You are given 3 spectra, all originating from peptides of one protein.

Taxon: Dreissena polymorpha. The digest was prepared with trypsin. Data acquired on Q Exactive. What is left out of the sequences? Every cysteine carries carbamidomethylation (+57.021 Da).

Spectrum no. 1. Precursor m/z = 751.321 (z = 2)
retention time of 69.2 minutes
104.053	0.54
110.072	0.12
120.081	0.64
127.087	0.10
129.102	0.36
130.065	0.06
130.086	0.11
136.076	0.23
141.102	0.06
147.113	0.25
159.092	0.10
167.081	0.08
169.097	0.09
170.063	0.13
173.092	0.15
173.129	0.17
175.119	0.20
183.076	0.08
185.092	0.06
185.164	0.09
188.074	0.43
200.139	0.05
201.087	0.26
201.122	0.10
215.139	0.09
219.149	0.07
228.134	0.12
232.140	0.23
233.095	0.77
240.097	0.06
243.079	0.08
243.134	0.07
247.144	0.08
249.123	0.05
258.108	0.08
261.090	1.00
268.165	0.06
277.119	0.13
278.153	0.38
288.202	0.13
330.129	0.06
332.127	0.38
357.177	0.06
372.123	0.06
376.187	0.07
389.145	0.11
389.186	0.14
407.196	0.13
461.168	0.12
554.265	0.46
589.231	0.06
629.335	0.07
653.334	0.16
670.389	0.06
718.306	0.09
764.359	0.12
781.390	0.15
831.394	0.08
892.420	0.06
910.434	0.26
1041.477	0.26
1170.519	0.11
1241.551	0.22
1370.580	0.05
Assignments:
m/z 147.11: y(1)
m/z 278.15: y(2)
m/z 407.20: y(3)
m/z 554.27: y(4)
m/z 653.33: y(5)
m/z 781.39: y(6)
m/z 910.43: y(7)
m/z 1041.48: y(8)
m/z 1170.52: y(9)
m/z 1241.55: y(10)
m/z 261.09: b(2)
m/z 332.13: b(3)
m/z 461.17: b(4)
m/z 129.10: y(1)-H2O
m/z 130.09: y(1)-NH3
m/z 389.19: y(3)-H2O
m/z 764.36: y(6)-NH3
m/z 892.42: y(7)-H2O
m/z 243.08: b(2)-H2O
m/z 233.10: a(2)
m/z 173.09: int(EA-CO)
m/z 183.08: int(EA-H2O)
m/z 200.14: int(QV-CO)
m/z 201.09: int(EA)
m/z 219.15: int(VF-CO)
m/z 228.13: int(QV)
m/z 240.10: int(EQ-H2O)
m/z 247.14: int(VF)
m/z 249.12: int(FE-CO)
m/z 258.11: int(EQ)
m/z 277.12: int(FE)
m/z 330.13: int(EAE)
m/z 357.18: int(EQV)
m/z 376.19: int(VFE)
m/z 389.15: int(MEQ)
m/z 104.05: immonium M
m/z 120.08: immonium F
Best match: MEAEMEQVFEMK
ID confidence: 0.99

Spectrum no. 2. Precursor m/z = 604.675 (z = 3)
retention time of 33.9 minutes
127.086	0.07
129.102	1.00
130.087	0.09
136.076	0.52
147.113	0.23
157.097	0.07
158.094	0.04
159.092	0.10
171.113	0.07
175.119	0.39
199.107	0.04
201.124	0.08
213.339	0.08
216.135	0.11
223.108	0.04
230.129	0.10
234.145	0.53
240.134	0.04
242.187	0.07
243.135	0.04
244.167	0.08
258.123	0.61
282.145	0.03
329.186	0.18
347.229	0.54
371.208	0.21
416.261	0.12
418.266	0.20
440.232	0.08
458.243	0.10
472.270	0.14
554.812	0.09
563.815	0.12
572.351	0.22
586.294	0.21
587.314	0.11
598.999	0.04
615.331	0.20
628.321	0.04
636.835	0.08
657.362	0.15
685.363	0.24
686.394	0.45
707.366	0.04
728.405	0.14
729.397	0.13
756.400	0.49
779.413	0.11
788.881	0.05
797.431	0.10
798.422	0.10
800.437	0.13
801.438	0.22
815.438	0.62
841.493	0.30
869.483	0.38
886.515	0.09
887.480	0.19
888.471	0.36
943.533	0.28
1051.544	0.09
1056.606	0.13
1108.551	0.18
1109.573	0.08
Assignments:
m/z 175.12: y(1)
m/z 416.26: y(3)
m/z 572.35: y(5)
m/z 686.39: y(6)
m/z 815.44: y(7)
m/z 943.53: y(8)
m/z 472.27: y(8)++
m/z 371.21: b(3)
m/z 586.29: b(5)
m/z 685.36: b(6)
m/z 756.40: b(7)
m/z 869.48: b(8)
m/z 563.82: b(10)++
m/z 158.09: y(1)-NH3
m/z 797.43: y(7)-H2O
m/z 554.81: b(10)-H2O++
m/z 728.41: a(7)
m/z 841.49: a(8)
m/z 599.00: p-NH3+++
Best match: VDRTNVALKENGVQLR
ID confidence: 0.99

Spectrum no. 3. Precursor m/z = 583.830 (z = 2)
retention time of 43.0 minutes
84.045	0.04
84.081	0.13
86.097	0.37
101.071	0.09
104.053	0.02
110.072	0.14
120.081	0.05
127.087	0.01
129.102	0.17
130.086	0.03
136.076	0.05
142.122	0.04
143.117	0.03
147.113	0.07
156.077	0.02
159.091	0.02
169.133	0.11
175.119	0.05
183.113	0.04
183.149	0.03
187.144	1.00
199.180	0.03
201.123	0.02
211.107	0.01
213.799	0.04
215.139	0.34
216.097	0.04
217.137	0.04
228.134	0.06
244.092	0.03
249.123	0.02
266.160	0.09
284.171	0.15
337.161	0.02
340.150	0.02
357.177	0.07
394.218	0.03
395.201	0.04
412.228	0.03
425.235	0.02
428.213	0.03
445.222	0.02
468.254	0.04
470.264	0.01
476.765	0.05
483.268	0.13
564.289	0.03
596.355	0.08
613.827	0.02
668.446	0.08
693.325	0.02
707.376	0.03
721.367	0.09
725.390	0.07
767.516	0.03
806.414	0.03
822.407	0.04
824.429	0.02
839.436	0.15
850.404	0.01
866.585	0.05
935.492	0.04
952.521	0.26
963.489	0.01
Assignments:
m/z 147.11: y(1)
m/z 284.17: y(2)
m/z 412.23: y(3)
m/z 483.27: y(4)
m/z 596.36: y(5)
m/z 725.39: y(6)
m/z 839.44: y(7)
m/z 952.52: y(8)
m/z 476.77: y(8)++
m/z 215.14: b(2)
m/z 129.10: y(1)-H2O
m/z 130.09: y(1)-NH3
m/z 266.16: y(2)-H2O
m/z 394.22: y(3)-H2O
m/z 395.20: y(3)-NH3
m/z 707.38: y(6)-H2O
m/z 822.41: y(7)-NH3
m/z 935.49: y(8)-NH3
m/z 468.25: y(8)-NH3++
m/z 425.24: b(4)-NH3
m/z 187.14: a(2)
m/z 216.10: int(NE-CO)
m/z 228.13: int(LN)
m/z 244.09: int(NE)
m/z 337.16: int(AQH)
m/z 357.18: int(LNE)
m/z 428.21: int(NEIA)
m/z 470.26: int(ILNE)
m/z 84.05: immonium E-H2O
m/z 84.08: immonium K-NH3
m/z 86.10: immonium L/I
m/z 101.07: immonium Q
m/z 110.07: immonium H
Best match: TILNEIAQHK
ID confidence: 0.99

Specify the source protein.
Septin-7 (DPMN_193082, A0A9D3Y618).

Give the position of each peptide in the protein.
VDRTNVALKENGVQLR (155-170), TILNEIAQHK (272-281), MEAEMEQVFEMK (412-423).

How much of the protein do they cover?
Covered: 38 of 495 residues = 8%.